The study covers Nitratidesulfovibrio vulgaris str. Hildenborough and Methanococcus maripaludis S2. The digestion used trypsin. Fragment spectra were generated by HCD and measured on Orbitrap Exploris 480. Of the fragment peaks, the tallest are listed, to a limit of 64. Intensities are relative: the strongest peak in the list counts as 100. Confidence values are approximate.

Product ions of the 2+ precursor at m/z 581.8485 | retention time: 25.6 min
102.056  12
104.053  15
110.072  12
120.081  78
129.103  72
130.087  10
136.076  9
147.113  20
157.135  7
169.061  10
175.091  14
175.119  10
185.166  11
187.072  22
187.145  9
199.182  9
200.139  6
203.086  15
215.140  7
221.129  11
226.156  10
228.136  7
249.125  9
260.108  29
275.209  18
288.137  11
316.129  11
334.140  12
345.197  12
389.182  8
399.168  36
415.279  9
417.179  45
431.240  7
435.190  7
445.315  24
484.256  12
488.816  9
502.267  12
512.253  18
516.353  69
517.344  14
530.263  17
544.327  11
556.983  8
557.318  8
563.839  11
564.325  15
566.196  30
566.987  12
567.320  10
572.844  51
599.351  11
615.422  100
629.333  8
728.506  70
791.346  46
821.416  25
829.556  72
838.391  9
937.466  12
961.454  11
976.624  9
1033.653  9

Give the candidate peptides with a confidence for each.
EGFTLVAGLKK 99%

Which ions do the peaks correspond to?
147.11 [y(1) +K], 275.21 [y(2) +K], 445.32 [y(4) +GL], 516.35 [y(5) +A], 615.42 [y(6) +V], 728.51 [y(7) +L], 829.56 [y(8) +T], 415.28 [y(8)++], 976.62 [y(9) +F], 488.82 [y(9)++], 1033.65 [y(10) +G], 187.07 [b(2) +EG], 334.14 [b(3) +F], 435.19 [b(4) +T], 129.10 [y(1)-H2O], 130.09 [y(1)-NH3], 169.06 [b(2)-H2O], 316.13 [b(3)-H2O], 417.18 [b(4)-H2O], 530.26 [b(5)-H2O], 629.33 [b(6)-H2O], 102.06 [a(1)], 572.84 [precursor-H2O++], 187.15 [internal-TL-CO], 215.14 [internal-TL], 221.13 [internal-FT-CO], 228.14 [internal-VAG], 249.13 [internal-FT], 120.08 [immonium F]

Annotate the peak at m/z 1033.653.
It is y(10) at m/z 1033.653: the last 10 residues (GFTLVAGLKK), charge 1+.

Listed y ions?
y1, y2, y4, y5, y6, y7, y8, y9 and y10.

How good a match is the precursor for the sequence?
The theoretical m/z is 581.8452, which gives an error of +5.7 ppm.

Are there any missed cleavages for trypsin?
1; cleavage was missed after K10.